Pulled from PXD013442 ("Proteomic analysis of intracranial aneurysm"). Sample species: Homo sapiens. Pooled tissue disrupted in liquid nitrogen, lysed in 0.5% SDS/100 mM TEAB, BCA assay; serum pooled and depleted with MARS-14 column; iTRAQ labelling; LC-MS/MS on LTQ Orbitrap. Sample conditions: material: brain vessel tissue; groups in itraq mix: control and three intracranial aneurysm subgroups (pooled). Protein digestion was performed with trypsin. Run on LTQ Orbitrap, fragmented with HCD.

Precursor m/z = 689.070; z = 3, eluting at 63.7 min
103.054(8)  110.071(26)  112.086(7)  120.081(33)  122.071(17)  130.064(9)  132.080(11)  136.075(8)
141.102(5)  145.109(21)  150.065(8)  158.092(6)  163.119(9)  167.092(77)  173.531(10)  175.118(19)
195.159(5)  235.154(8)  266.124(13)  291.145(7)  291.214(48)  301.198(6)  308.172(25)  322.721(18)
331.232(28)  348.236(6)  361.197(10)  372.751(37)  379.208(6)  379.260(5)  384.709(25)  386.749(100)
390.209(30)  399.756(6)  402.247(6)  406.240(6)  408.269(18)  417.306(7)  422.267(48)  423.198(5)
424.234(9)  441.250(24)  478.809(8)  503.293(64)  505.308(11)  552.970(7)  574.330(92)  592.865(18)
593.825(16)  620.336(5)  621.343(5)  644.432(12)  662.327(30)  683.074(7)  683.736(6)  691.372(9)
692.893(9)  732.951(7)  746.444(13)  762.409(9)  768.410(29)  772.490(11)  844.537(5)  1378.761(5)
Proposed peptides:
1. [+144.1021]-K[+144.1021]LNQALLDLH[+57.0215]ALGSAR, probability 90%
Chemical formula: C85[13C]6H157N27[15N]2O25 | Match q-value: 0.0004 | From protein: Ferritin light chain (FTL, P02792) | Precursor neutral mass: 2064.188 Da | Residues whose order the peaks leave open: L2-N3, L7-D8, G13-A15
Ions assigned:
175.118 y(1)
390.209 y(4)
503.293 y(5)
574.330 y(6)
768.410 y(7)
384.709 y(7)^2
441.250 y(8)^2
417.306 b(1)
644.432 b(3)
322.721 b(3)^2
772.490 b(4)
386.749 b(4)^2
422.267 b(5)^2
478.809 b(6)^2
592.865 b(8)^2
746.444 b(10)^2
158.092 y(1)-NH3
683.074 precursor-H2O^3
266.124 internal-H[+57.0215]A
308.172 internal-LH[+57.0215]
379.208 internal-LH[+57.0215]A
423.198 internal-DLH[+57.0215]
110.071 imm. H
112.086 imm. R-NH3
145.109 intact tag